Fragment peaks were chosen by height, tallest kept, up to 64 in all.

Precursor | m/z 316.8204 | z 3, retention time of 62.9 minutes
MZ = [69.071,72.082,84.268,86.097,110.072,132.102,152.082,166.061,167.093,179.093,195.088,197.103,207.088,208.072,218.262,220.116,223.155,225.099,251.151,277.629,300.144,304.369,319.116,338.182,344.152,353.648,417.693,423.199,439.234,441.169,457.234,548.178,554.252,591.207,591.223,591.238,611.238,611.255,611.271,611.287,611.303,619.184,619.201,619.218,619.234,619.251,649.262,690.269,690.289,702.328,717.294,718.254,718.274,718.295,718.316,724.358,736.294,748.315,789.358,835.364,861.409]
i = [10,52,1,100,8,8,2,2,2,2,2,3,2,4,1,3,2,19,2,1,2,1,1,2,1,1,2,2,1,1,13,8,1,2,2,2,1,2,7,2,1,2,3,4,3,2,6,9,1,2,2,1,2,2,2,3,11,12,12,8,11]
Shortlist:
  SHLTDAGFT 75%
Assigned peaks: 86.10 (Imm-L/I) | 110.07 (Imm-H) | 197.10 (a2) | 207.09 (b2-H2O) | 220.12 (b4^2) | 223.16 (internal HL-CO) | 225.10 (b2) | 251.15 (internal HL) | 277.63 (b5^2) | 338.18 (b3) | 439.23 (b4) | 554.25 (b5) | 611.27 (y6) | 724.36 (y7) | 861.41 (y8)

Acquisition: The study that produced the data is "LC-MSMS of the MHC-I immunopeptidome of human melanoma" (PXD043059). The biological material was derived from Homo sapiens. The samples were not digested with a protease. MS used: orbitrap.